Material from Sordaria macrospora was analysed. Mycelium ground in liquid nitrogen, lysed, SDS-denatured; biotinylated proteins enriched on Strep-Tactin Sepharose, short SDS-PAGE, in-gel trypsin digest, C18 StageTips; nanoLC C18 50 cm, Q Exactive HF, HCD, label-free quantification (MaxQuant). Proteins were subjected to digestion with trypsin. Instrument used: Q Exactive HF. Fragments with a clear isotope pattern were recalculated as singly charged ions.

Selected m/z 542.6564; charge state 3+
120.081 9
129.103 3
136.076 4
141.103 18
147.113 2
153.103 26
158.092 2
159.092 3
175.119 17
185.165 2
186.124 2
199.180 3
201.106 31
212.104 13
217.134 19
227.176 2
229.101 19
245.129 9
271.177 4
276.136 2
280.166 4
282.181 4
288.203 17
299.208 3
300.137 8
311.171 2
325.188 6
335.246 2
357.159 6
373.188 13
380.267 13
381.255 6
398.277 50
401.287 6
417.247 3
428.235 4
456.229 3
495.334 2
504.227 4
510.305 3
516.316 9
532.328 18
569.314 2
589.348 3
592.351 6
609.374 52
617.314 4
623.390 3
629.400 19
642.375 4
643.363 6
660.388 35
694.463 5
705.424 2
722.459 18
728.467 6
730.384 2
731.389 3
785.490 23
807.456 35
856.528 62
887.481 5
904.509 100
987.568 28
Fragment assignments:
| m/z | ion |
|---|---|
| 175.12 | y1+ +R |
| 288.20 | y2+ +L |
| 401.29 | y3+ +L |
| 532.33 | y4+ +M |
| 660.39 | y5+ +Q |
| 807.46 | y6+ +F |
| 904.51 | y7+ +P |
| 186.12 | b1+ +(+57.02)-K |
| 299.21 | b2+ +L |
| 398.28 | b3+ +V |
| 495.33 | b4+ +P |
| 609.37 | b5+ +N |
| 722.46 | b6+ +I |
| 158.09 | y1-NH3+ |
| 271.18 | y2-NH3+ |
| 643.36 | y5-NH3+ |
| 887.48 | y7-NH3+ |
| 282.18 | b2-NH3+ |
| 141.10 | b2-H2O++ |
| 380.27 | b3-H2O+ |
| 592.35 | b5-NH3+ |
| 705.42 | b6-NH3+ |
| 694.46 | a6+ |
| 199.18 | int(LL-CO) |
| 212.10 | int(PN) |
| 217.13 | int(PF-CO) |
| 227.18 | int(LL) |
| 245.13 | int(PF) |
| 276.14 | int(FQ) |
| 311.17 | int(VPN) |
| 325.19 | int(PNI) |
| 373.19 | int(PFQ) |
| 504.23 | int(PFQM) |
| 617.31 | int(PFQML) |
| 120.08 | imm. F |
Possible sequences:
1) (+57.02)-KLVPNIPFQMLLR | 65%
2) K(+57.02)LVPNIPFQMLLR | 25%
These differ only in where the modification sits.